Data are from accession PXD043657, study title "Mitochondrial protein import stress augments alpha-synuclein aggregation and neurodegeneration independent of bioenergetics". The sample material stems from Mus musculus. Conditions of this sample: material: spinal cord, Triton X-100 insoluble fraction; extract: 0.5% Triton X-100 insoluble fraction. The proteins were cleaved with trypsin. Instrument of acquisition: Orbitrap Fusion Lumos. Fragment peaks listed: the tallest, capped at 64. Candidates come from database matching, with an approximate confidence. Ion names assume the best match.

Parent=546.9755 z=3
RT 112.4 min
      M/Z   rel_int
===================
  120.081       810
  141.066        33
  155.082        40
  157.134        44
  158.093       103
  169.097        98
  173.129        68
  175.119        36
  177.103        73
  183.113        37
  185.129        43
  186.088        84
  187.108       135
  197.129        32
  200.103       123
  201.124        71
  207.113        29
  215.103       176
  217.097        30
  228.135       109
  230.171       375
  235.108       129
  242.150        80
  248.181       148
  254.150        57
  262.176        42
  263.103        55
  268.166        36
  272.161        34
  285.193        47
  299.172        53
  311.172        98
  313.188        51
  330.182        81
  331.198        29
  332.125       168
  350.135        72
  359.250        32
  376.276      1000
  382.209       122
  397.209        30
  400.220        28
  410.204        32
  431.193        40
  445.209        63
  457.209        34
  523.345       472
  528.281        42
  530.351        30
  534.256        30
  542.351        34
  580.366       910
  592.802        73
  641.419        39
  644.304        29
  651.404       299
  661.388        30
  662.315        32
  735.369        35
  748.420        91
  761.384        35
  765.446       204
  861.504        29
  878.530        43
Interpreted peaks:
120.081	imm(F)
157.134	LA-CO internal
158.093	NA-CO internal
173.129	SL-CO internal
183.113	SL-H2O internal
185.129	LA internal
186.088	NA internal
187.108	a(2)
200.103	AGA internal
201.124	SL internal
207.113	FS-CO internal
215.103	b(2)
217.097	FS-H2O internal
228.135	LN internal
230.171	tag ion
235.108	FS internal
242.150	LAG internal
254.150	SLA-H2O internal
262.176	y(2) 2+
263.103	DF internal
272.161	SLA internal
299.172	ALN internal
313.188	LAGA internal
332.125	DFS-H2O internal
350.135	DFS internal
359.250	y(1)-NH3
376.276	y(1)
431.193	b(4)-H2O
523.345	y(2)
580.366	y(3)
651.404	y(4)
748.420	y(5)-NH3
761.384	b(8)
765.446	y(5)
861.504	y(6)-NH3
878.530	y(6)
Suggested sequence: VDFSLAGALNAGFK[TMT6plex]
Confidence: 99%
Could also be: none
Modified residues: a TMT 6/10/11-plex tag on K14; Calculated monoisotopic mass: 1637.8980 Da; Mass error: +4.1 ppm; Cleavages seen: 7 of 13; From protein: Glial fibrillary acidic protein (Gfap, P03995); Residues the ladder does not order: V1-D2, F3-A8